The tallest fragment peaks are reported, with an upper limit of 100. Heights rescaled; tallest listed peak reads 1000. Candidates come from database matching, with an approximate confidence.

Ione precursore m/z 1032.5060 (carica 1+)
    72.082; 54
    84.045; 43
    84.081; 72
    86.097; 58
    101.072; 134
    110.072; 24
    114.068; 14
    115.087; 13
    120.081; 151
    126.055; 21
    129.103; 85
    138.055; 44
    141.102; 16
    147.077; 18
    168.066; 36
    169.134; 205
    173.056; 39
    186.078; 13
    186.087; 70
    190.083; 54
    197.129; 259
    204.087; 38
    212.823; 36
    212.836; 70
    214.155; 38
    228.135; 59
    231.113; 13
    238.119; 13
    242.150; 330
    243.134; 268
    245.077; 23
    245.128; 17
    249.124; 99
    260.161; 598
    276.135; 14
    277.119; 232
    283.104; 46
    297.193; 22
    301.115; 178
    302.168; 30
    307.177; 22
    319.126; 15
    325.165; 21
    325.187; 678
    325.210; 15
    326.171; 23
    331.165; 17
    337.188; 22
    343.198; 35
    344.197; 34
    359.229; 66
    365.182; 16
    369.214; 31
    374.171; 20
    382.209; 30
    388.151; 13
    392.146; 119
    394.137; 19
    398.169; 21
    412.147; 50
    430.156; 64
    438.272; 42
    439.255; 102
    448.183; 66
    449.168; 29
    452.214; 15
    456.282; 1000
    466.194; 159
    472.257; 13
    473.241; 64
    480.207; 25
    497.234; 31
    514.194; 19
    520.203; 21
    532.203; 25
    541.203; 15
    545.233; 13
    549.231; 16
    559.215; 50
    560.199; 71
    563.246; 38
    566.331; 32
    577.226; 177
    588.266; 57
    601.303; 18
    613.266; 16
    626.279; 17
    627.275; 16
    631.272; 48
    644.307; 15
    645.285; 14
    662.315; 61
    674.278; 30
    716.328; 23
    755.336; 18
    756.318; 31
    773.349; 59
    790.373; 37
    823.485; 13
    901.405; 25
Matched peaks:
260.161 → y2+
359.229 → y3+
456.282 → y4+
277.119 → b2+
392.146 → b3+
449.168 → b4+
577.226 → b5+
674.278 → b6+
773.349 → b7+
901.405 → b8+
242.150 → y2-H2O+
438.272 → y4-H2O+
439.255 → y4-NH3+
559.215 → b5-H2O+
560.199 → b5-NH3+
755.336 → b7-H2O+
756.318 → b7-NH3+
249.124 → a2+
549.231 → a5+
169.134 → internal-PV-CO
173.056 → internal-DG
186.087 → internal-GQ
197.129 → internal-PV
228.135 → internal-VQ
245.077 → internal-ED
301.115 → internal-DGQ
325.187 → internal-QPV
382.209 → internal-GQPV
398.169 → internal-DGQP
430.156 → internal-EDGQ
72.082 → imm V
84.045 → imm E-H2O
86.097 → imm L/I
101.072 → imm Q
120.081 → imm F
Leading candidate: FEDGQPVQL
Conf.: 99%
Other contenders: none close
Modified residues: none | Formula: C46H69N11O16 | Calculated monoisotopic mass: 1031.4924 Da | Mass error: +6.1 ppm | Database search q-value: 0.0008 | Species: Homo sapiens | Observed mass: 1031.499 Da

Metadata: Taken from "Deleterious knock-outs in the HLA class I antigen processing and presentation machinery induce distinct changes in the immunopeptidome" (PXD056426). The analysed material came from Homo sapiens. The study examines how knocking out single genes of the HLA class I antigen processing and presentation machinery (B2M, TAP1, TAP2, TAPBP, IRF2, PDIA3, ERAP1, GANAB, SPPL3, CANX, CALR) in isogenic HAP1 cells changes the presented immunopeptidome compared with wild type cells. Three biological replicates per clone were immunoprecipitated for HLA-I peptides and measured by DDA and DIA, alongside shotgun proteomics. Sample conditions: strain: HAP1; material: cultured cells; extract: HLA class I immunopeptides (W6/32 immunoprecipitation). The experiment did not involve protease digestion of the sample. Setup: Q Exactive HF, HCD.